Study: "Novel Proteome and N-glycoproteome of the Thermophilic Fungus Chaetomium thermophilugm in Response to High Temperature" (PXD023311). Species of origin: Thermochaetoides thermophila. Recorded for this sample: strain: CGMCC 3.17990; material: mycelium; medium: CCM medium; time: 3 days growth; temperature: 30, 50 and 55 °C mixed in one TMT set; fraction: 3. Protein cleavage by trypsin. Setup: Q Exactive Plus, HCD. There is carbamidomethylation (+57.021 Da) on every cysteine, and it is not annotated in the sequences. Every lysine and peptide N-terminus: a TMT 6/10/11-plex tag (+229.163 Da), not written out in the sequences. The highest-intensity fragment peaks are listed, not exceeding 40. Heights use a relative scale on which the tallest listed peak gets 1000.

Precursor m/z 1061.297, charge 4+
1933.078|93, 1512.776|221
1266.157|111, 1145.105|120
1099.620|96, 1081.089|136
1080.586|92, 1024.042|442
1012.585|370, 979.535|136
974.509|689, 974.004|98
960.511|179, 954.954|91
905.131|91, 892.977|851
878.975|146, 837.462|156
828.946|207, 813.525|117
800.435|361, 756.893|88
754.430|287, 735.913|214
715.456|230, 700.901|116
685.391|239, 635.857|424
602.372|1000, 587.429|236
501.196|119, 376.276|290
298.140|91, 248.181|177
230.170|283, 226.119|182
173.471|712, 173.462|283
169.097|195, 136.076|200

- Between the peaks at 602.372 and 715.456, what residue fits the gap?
  The distance between the peaks is 113.084, which fits the residue mass of leucine or isoleucine (L/I), 113.084.

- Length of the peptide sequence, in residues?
  Number of residues: 33.

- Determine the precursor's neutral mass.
  Multiplying (m/z − 1.00728) by 4 gives a neutral mass of 4241.159 Da.

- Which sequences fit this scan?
  KPEPASSDVTEGQYVIENQQAPSDNSPAELPEK (confidence 99%)

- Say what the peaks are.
  * 602.372 = y3
* 892.977 = b13²⁺
* 974.509 = b14²⁺
* 1024.042 = b15²⁺
* 635.857 = b8²⁺
* 1012.585 = y7
* 800.435 = b11²⁺
* 376.276 = y1
* 230.170 = intact tag
* 685.391 = b9²⁺
* 587.429 = b1
* 715.456 = y4
* 1512.776 = y12
* 735.913 = b10²⁺
* 828.946 = b12²⁺
* 136.076 = immonium Y
* 169.097 = int(PA)
* 1081.089 = b16²⁺ iso1
* 1145.105 = b17²⁺
* 501.196 = int(PSDNS)
* 813.525 = b3
* 1266.157 = b19²⁺
* 1099.620 = y8
* 1080.586 = b16²⁺
* 298.140 = int(EPA)
* 756.893 = y12²⁺

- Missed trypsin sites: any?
  Count: 0.

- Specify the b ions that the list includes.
  b1, b3, b8, b9, b10, b11, b12, b13, b14, b15, b16, b17 and b19.